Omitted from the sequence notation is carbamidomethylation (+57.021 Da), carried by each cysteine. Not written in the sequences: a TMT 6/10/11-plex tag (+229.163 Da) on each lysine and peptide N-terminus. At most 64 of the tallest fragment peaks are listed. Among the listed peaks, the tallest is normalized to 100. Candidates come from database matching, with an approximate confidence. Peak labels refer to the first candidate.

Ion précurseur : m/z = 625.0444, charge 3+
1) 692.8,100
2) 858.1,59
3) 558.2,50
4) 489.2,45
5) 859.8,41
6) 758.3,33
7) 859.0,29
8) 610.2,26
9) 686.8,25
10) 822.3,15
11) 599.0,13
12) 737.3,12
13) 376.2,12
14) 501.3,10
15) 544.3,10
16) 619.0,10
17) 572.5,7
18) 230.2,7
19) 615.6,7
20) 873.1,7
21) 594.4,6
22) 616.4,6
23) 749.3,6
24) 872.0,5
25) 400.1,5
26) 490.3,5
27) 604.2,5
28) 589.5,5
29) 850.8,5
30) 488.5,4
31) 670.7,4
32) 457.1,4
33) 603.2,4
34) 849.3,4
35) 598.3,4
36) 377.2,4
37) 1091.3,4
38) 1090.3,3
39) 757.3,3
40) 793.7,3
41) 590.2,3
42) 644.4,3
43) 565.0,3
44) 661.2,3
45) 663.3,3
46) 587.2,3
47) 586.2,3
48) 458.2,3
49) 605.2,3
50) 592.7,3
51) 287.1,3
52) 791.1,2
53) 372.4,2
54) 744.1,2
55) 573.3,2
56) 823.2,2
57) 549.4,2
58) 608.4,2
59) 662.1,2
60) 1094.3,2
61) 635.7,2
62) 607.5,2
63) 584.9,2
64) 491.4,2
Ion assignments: b1 at 287.1; y1 at 376.2; y1 M+1 at 377.2; b2 at 400.1; y2 at 489.2; y2 M+1 at 490.3; b3 at 501.3; y6^2 or b6^2 at 558.2; y3-17 at 587.2; b4 at 598.3; precursor-18^3 at 619.0; y8^2 at 686.8; b9^2 at 692.8; y9^2 at 737.3; y5 or b5 at 758.3
Peptide call: GITPCKPGDIK [99%]
Chemical formula: C75[13C]12H148N17[15N]3O22S | Theoretical neutral mass: 1872.1111 Da | Explained intensity: 48% | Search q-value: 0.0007 | Protein: Dihydroxyacetone phosphate acyltransferase (Gnpat, P98192) | Neutral mass: 1872.111 Da | Order not fixed by the main ion series: C5-D9

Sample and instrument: The sample material stems from Mus musculus. Proteins were digested with trypsin. MS2 fragmentation method: CID. The fragment scans are low resolution (about ±0.5 m/z).